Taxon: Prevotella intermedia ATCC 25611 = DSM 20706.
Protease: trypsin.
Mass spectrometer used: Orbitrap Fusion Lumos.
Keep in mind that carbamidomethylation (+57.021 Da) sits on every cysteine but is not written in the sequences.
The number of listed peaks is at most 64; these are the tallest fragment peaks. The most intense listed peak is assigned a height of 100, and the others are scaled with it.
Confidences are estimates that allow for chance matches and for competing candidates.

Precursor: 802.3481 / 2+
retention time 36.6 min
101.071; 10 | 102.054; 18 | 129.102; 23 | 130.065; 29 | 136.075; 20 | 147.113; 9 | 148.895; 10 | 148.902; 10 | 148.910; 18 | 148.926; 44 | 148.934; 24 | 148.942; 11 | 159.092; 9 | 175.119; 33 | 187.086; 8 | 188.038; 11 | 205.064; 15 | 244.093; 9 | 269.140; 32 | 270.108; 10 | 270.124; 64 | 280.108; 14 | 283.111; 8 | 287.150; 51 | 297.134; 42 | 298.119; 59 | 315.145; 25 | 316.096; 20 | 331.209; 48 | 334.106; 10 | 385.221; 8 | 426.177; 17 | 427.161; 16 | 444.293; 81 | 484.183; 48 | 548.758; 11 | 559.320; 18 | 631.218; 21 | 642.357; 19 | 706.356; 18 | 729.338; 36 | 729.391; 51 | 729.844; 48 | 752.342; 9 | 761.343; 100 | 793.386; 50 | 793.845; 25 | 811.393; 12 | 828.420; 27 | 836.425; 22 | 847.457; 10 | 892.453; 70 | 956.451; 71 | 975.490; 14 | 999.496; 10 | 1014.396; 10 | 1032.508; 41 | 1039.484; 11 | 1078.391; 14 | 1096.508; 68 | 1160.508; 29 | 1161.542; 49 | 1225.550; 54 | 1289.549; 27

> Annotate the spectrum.
y1 = 175.12, y3 = 331.21, y4 = 444.29, y5 = 559.32, y6 = 706.36, y7 = 793.39, y8 = 956.45, y10 = 1160.51, y11 = 1289.55, b2 = 315.15, y6-CH4SO = 642.36, y7-CH4SO = 729.39, y8-CH4SO = 892.45, y9-CH4SO = 1039.48, y10-CH4SO = 1096.51, y11-CH4SO = 1225.55, b2-H2O = 297.13, b2-NH3 = 298.12, b3-H2O = 426.18, b3-NH3 = 427.16, b4-NH3 = 484.18, b5-NH3 = 631.22, a1 = 101.07, a2 = 287.15, int(EGM[Oxidation]-H2O) = 316.10, int(EGM[Oxidation]) = 334.11, imm. E = 102.05, imm. Y = 136.08, imm. W = 159.09

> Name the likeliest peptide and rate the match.
QWEGM[Oxidation]YSM[Oxidation]DLGVR
Reliability: 99%

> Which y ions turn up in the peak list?
y1, y3, y4, y5, y6, y7, y8, y10 and y11.

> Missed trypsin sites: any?
None present.